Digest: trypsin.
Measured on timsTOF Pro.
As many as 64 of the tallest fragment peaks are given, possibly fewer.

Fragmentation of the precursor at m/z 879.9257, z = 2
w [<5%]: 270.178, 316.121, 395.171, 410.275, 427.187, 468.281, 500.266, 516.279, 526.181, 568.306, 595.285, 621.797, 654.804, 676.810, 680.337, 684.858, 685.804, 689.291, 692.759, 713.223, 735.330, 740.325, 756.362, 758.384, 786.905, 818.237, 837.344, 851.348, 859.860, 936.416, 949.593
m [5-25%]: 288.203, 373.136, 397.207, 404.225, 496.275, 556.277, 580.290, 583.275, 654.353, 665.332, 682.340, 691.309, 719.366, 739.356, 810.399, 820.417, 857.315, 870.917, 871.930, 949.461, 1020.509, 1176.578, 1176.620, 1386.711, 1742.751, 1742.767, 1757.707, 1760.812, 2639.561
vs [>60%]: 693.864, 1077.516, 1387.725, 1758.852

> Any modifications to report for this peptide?
None to report.

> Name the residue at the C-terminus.
R = arginine.

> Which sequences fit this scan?
GEGEPLVGAETTDVSAAR
Est. probability: 99%
Lower-ranked matches: none close

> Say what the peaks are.
b(4)+ = 373.14; int(GEPL) = 397.21; y(4)+ = 404.23; y(12)-NH3++ = 580.29; b(6)+ = 583.28; b(7)+ = 682.34; y(14)-H2O++ = 684.86; y(14)++ = 693.86; y(7)+ = 719.37; b(8)+ = 739.36; y(15)++ = 758.38; y(16)++ = 786.91; b(9)+ = 810.40; y(8)+ = 820.42; parent-H2O++ = 870.92; y(9)+ = 949.46; y(10)+ = 1020.51; y(11)+ = 1077.52; y(12)+ = 1176.58; y(14)+ = 1386.71; parent+ = 1758.85

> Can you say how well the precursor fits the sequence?
-3.6 ppm, based on a calculated m/z of 879.9289.